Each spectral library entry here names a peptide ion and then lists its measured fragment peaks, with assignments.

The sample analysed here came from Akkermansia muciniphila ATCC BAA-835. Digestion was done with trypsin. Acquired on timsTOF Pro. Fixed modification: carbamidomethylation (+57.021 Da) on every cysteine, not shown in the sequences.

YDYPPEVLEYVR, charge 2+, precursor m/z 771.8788
    (1541.7667,28)
    (1500.6624,3)
    (1265.6537,9)
    (1101.5909,100) (y9)
    (1004.5353,16) (y8)
    (998.5176,1)
    (907.4870,2) (y7)
    (888.4564,2)
    (872.3091,1)
    (864.3754,3) (b7)
    (778.4369,4) (y6)
    (763.8953,2)
    (763.3672,6) (parent-NH3 2+)
    (758.3221,2)
    (756.8559,2)
    (756.3425,1)
    (741.4455,1)
    (735.8946,1)
    (728.9160,1)
    (709.3041,1)
    (706.3284,2)
    (699.8265,2)
    (685.8063,1)
    (679.3720,8) (y5)
    (664.3751,1)
    (660.8323,1)
    (657.3273,2)
    (656.3177,1)
    (633.8497,1)
    (632.8299,19) (y10 2+)
    (620.3131,1)
    (614.3072,1)
    (612.3087,1)
    (600.8502,2)
    (590.2142,1)
    (582.3426,1)
    (566.2860,3) (y4)
    (542.2948,2) (y9-H2O 2+)
    (539.2123,6) (b4)
    (536.3101,2) (int(PPEVL))
    (531.2698,1)
    (521.2607,1)
    (511.2158,2) (a4)
    (507.7720,1)
    (503.2760,2)
    (493.2025,2)
    (484.7360,1)
    (442.1604,6) (b3)
    (437.2535,1) (y3)
    (411.2625,1)
    (396.1581,4)
    (360.1983,1)
    (326.1718,1) (int(PEV))
    (308.2007,3)
    (279.0965,8) (b2)
    (262.1515,1)
    (261.1254,1)
    (253.1121,2)
    (251.1001,2) (a2)
    (244.1259,2)
How sure: secure

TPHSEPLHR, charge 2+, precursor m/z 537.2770
    (1073.5457,83) (parent)
    (1055.5355,25)
    (899.4334,1) (b8)
    (875.4434,100) (y7)
    (858.4130,1) (y7-NH3)
    (855.4490,1)
    (851.4236,1)
    (841.3993,1)
    (829.8977,1)
    (812.3541,1)
    (768.2755,1)
    (748.3701,2)
    (743.3746,2)
    (738.3863,34) (y6)
    (720.3721,4) (y6-H2O)
    (719.3513,3)
    (674.3290,1)
    (651.3561,21) (y5)
    (635.3242,1)
    (598.2703,2)
    (595.2444,2)
    (591.3056,3)
    (565.2711,1)
    (553.2294,2)
    (552.2353,2) (b5)
    (534.2256,1) (b5-H2O)
    (530.2639,2)
    (528.7458,2)
    (528.2376,4)
    (522.3107,21) (y4)
    (521.2643,2)
    (520.2209,1)
    (519.7556,2)
    (519.2682,3)
    (517.1872,1)
    (515.2623,6)
    (506.2521,3)
    (506.2285,3)
    (504.2738,1)
    (503.2512,2)
    (497.7160,1)
    (487.1946,1)
    (486.7792,1)
    (486.7538,9) (y8 2+)
    (482.2453,1)
    (478.2491,2)
    (477.7500,2) (y8-H2O 2+)
    (477.7361,2)
    (474.2295,2)
    (472.2300,1)
    (462.2823,1)
    (456.2646,1)
    (455.7139,2)
    (443.2141,2)
    (441.1682,1)
    (437.8347,1)
    (436.2245,1)
    (429.2203,6) (y7-H2O 2+)
    (426.2573,1)
    (423.2019,1) (b4)
    (396.2024,1)
    (389.2520,1)
    (382.1372,1)
    (364.6859,3)
    (338.1656,2)
    (336.1653,4) (b3)
    (318.1616,1)
    (296.1235,2)
    (280.1418,3)
    (269.6271,1)
    (252.1466,2)
    (233.1021,1)
    (226.0978,1)
How sure: secure

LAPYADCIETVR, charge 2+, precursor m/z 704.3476
    (1407.7194,9)
    (1406.7798,9)
    (1406.6372,2)
    (1294.5991,8) (y11)
    (1223.5675,100) (y10)
    (1126.5110,3) (y9)
    (979.4976,1)
    (963.4518,9) (y8)
    (921.5567,2)
    (892.4107,8) (y7)
    (809.4590,2)
    (807.4807,6)
    (777.3869,9) (y6)
    (706.3293,2)
    (650.2524,1)
    (646.3051,1)
    (608.1978,1)
    (603.2822,1) (y10-H2O 2+)
    (583.3076,1)
    (582.2929,1)
    (563.7589,2) (y9 2+)
    (561.3286,1)
    (504.2764,5) (y4)
    (448.1843,2)
    (447.1889,2)
    (375.2352,1) (y3)
    (341.1658,2)
    (332.1595,2) (int(APY))
    (233.1325,2)
How sure: secure

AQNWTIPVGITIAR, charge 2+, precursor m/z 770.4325
    (1539.8521,15) (parent)
    (1521.8352,17)
    (1520.7513,1)
    (1505.8240,2)
    (1479.7855,3)
    (1468.8235,1) (y13)
    (1450.8168,1) (y13-H2O)
    (1340.7659,5) (y12)
    (1322.7526,3) (y12-H2O)
    (1258.6494,2)
    (1226.7289,2) (y11)
    (1204.6401,1)
    (1080.5750,1) (b10)
    (1043.5692,3)
    (1040.6415,18) (y10)
    (939.5935,14) (y9)
    (930.4757,5)
    (827.3242,1)
    (826.5110,100) (y8)
    (826.4686,2)
    (817.3922,10)
    (808.4843,2)
    (729.4558,2) (y7)
    (721.3730,1)
    (714.3519,16) (b6)
    (702.3624,2)
    (696.3416,20) (b6-H2O)
    (686.3580,5) (a6)
    (679.3163,7)
    (669.3295,2)
    (668.3491,3)
    (661.8818,2) (y12-H2O 2+)
    (651.3224,3)
    (642.3171,1)
    (630.3915,6) (y6)
    (626.2852,1)
    (625.3011,1)
    (608.2880,3)
    (601.2701,11) (b5)
    (589.2727,1)
    (585.2900,2)
    (584.2452,3) (b5-NH3)
    (583.2563,12) (b5-H2O)
    (579.2894,2)
    (573.3705,1) (y5)
    (573.2745,2) (a5)
    (569.2706,1)
    (567.2837,1)
    (566.2314,3)
    (555.2457,2)
    (548.2078,1)
    (530.2349,1) (int(QNWT))
    (515.2597,2) (int(NWTI))
    (513.2036,1)
    (510.2644,3)
    (500.2227,9) (b4)
    (497.2482,5)
    (495.2010,3)
    (484.2048,1)
    (483.1966,1) (b4-NH3)
    (482.2724,1)
    (477.1987,2)
    (472.2278,9) (a4)
    (460.2869,6) (y4)
    (455.2036,3)
    (402.1770,1) (int(NWT))
    (384.1656,5) (int(NWT-H2O))
    (383.2042,2)
    (314.1445,10) (b3)
    (301.1292,3) (int(NW))
    (297.1205,1) (b3-NH3)
    (273.1358,2) (int(NW-CO))
How sure: secure

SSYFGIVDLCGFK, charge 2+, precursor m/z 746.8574
    (1492.7147,21) (parent)
    (1318.6379,24) (y11)
    (1156.5410,2)
    (1155.5829,61) (y10)
    (1012.5137,2)
    (1008.5129,73) (y9)
    (995.5554,2)
    (991.5611,2)
    (969.2902,2)
    (954.4978,3)
    (951.4924,13) (y8)
    (869.3964,5) (b8)
    (838.4073,100) (y7)
    (810.3713,2)
    (770.3334,2)
    (756.3947,2)
    (754.3774,7) (b7)
    (743.2946,2)
    (739.2982,3)
    (738.3441,43) (parent-NH3 2+)
    (737.8572,2) (parent-H2O 2+)
    (736.3678,7) (b7-H2O)
    (705.4080,2)
    (704.8660,3)
    (703.3422,2) (y12 2+)
    (696.3489,2)
    (692.3095,2)
    (665.3215,2)
    (659.8268,8) (y11 2+)
    (658.3173,2)
    (655.3140,6) (b6)
    (655.2952,8)
    (650.4583,4)
    (645.3602,2)
    (639.3539,3)
    (637.2900,10) (b6-H2O)
    (634.2878,2)
    (627.3096,12) (a6)
    (624.3425,2)
    (624.3112,15) (y5)
    (619.2851,8)
    (617.3575,3)
    (613.3312,4)
    (610.2849,3)
    (609.2910,5)
    (603.9720,3)
    (583.2821,3)
    (580.3057,2)
    (568.2875,2)
    (542.2235,9) (b5)
    (532.2621,2)
    (524.2149,13) (b5-H2O)
    (521.2823,2)
    (521.2571,2)
    (515.2256,4)
    (511.2298,14) (y4)
    (511.1714,2)
    (508.1820,2)
    (507.3265,2)
    (506.2060,3)
    (497.1973,2)
    (496.2242,2)
    (495.2450,2)
    (490.2369,3)
    (488.2183,2) (int(VDLC))
    (485.2019,22) (b4)
    (481.2433,9) (int(YFGI))
    (480.2425,6)
    (479.1935,4)
    (474.2295,2)
    (467.1894,10) (b4-H2O)
    (465.1678,2)
    (464.2505,2)
    (463.1944,2)
    (458.2011,4)
    (457.2067,7) (a4)
    (453.2482,13)
    (453.1744,5)
    (449.1824,2)
    (440.1737,5)
    (421.1545,2)
    (419.2283,2)
    (415.2310,2)
    (412.1870,2)
    (408.2044,3)
    (395.1577,2)
    (368.1604,9) (int(YFG))
    (367.1623,4)
    (363.1317,2)
    (359.1392,5)
    (357.1782,2)
    (351.2028,2) (y3)
    (349.1512,2)
    (340.1409,3)
    (338.1336,31) (b3)
    (320.1232,31) (b3-H2O)
    (311.1322,2)
    (294.1776,2) (y2)
    (290.1835,2)
    (284.1459,3)
How sure: secure